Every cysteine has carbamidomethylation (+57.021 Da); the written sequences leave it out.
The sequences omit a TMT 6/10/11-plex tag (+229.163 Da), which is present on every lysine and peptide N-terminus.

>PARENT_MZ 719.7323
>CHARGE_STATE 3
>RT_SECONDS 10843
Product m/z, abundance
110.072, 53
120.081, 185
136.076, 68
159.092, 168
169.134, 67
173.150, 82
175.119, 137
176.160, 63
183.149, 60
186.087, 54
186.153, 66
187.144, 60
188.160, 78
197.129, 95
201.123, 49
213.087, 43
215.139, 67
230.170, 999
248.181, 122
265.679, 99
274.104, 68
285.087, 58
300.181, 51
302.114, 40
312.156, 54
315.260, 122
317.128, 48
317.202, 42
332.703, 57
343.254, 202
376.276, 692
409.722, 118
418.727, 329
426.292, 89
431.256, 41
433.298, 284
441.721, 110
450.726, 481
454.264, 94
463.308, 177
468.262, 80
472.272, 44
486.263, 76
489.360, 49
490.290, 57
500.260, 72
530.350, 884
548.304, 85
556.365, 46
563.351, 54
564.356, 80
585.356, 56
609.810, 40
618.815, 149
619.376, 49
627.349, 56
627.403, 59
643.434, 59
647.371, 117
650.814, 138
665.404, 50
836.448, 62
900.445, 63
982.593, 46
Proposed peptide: LM(+15.99)HTGDVWDLTIPGK, 99%
Modifications: oxidation on M2
Formula: C92[13C]8H159N21[15N]2O27S
Theoretical neutral mass: 2156.1706 Da
Precursor error: +2.1 ppm
Matched intensity: 62%
Protein: peptidylprolyl isomerase (EMIHUDRAFT_48468, R1BUK7)
Residues: 65-79
Taxon: Emiliania huxleyi
Order taken from the database: T4-D6, W8-D9, L10-T11
Fragment assignments: 230.170 = whole tag; 530.350 = y3; 376.276 = y1; 450.726 = b6++; 433.298 = y2; 343.254 = b1; 159.092 = W immonium; 650.814 = b9++; 315.260 = a1; 441.721 = b6-H2O++; 265.679 = y3++; 197.129 = internal-LT-H2O; 426.292 = b2-CH4SO; 500.260 = b7++; 274.104 = internal-TGD; 215.139 = internal-LT; 900.445 = b6; 836.448 = b6-CH4SO; 187.144 = internal-LT-CO; 643.434 = y4; 490.290 = b2; 627.349 = b3; 563.351 = b3-CH4SO; 110.072 = H immonium; 302.114 = internal-WD
Further peaks fit a co-eluting peptide: GFNVITLTDACATTSK [z=3] - 463.308 = y2; 548.304 = b3; 564.356 = y3; 647.371 = b4; 665.404 = y4

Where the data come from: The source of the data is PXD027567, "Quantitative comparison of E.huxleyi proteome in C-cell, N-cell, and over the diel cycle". Sample from Emiliania huxleyi. Proteolysis was carried out with trypsin. Fragmentation: HCD; instrument: Q Exactive HF.